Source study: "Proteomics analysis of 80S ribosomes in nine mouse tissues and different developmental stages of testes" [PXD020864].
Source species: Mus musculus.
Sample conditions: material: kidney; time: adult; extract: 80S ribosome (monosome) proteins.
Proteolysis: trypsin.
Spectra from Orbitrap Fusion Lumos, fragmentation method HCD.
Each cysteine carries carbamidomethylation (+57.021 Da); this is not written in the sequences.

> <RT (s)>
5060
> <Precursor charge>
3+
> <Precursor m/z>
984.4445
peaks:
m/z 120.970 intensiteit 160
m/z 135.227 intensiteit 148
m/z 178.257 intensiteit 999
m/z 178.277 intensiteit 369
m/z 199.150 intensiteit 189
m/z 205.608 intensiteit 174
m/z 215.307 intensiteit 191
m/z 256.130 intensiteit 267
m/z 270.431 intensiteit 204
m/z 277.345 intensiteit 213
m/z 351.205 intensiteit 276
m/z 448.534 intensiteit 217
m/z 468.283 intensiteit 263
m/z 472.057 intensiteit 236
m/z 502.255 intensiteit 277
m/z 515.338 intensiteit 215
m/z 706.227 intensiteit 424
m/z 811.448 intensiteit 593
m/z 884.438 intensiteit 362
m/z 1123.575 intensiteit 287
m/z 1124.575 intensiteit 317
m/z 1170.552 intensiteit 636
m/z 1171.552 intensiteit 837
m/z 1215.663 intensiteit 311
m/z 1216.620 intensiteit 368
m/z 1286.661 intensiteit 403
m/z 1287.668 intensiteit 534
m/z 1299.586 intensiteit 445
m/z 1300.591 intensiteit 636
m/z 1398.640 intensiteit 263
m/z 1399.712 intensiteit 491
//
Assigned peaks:
- 502.255: y4
- 811.448: y7
- 1216.620: y10
- 1287.668: y11
- 1123.575: y20++
- 706.227: b6
- 1171.552: y21-H2O++
Shortlist:
- CCAEANPPACYGTVLAEFQ[Deamidated]PLVEEPK (0.55)
Observed mass: 2950.312 Da